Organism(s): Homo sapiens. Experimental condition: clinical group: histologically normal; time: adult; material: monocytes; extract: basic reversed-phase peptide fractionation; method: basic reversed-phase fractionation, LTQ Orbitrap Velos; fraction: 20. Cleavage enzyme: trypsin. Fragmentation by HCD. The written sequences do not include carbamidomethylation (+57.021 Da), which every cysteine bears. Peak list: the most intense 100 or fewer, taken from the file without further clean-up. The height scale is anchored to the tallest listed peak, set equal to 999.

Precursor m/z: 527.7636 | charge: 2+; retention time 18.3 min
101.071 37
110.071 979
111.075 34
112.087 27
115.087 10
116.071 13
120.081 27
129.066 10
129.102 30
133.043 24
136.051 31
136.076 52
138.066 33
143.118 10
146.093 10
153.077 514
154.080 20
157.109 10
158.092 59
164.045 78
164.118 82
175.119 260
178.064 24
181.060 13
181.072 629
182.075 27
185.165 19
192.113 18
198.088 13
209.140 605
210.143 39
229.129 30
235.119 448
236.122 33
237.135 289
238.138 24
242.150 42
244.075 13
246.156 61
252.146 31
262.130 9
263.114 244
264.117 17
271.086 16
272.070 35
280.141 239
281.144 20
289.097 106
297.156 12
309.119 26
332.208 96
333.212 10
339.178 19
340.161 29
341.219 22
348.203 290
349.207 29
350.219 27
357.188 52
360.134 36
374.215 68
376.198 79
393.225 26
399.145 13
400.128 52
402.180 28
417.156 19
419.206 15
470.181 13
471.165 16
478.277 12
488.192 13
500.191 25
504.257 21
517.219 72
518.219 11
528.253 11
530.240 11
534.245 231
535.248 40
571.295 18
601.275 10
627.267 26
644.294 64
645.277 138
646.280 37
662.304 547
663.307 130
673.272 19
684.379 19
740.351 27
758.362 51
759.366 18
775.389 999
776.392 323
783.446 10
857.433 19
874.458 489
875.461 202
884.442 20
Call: (carb)-HVLQCQAR
Confidence in the match: almost certain
Close rivals: nothing close
Modifications: carbamylation on the N-terminus
Precursor mass error: -1.1 ppm
Bond coverage: 7 of 7
Protein: Intercellular adhesion molecule 3 (ICAM3, P32942)
Protein positions: 419-426
Precursor neutral mass: 1053.513 Da
Assigned peaks:
175.12  y1 +R
246.16  y2 +A
374.22  y3 +Q
534.25  y4 +C
662.30  y5 +Q
775.39  y6 +L
874.46  y7 +V
181.07  b1 +(carb)-H
280.14  b2 +V
393.23  b3 +L
157.11  y1-H2O
158.09  y1-NH3
229.13  y2-NH3
357.19  y3-NH3
517.22  y4-NH3
645.28  y5-NH3
758.36  y6-NH3
857.43  y7-NH3
262.13  b2-H2O
504.26  b4-NH3
153.08  a1
252.15  a2
242.15  LQ internal
289.10  QC internal
341.22  VLQ internal
360.13  CQA internal
402.18  LQC internal
417.16  QCQ internal
488.19  QCQA internal
530.24  LQCQ internal
101.07  immonium Q
110.07  immonium H
112.09  immonium R-NH3
133.04  immonium C(cam)
111.08  immonium H isotope
154.08  a1 isotope
182.08  b1 isotope
281.14  b2 isotope
518.22  y4-NH3 isotope
535.25  y4 isotope
646.28  y5-NH3 isotope
663.31  y5 isotope
759.37  y6-NH3 isotope
776.39  y6 isotope
875.46  y7 isotope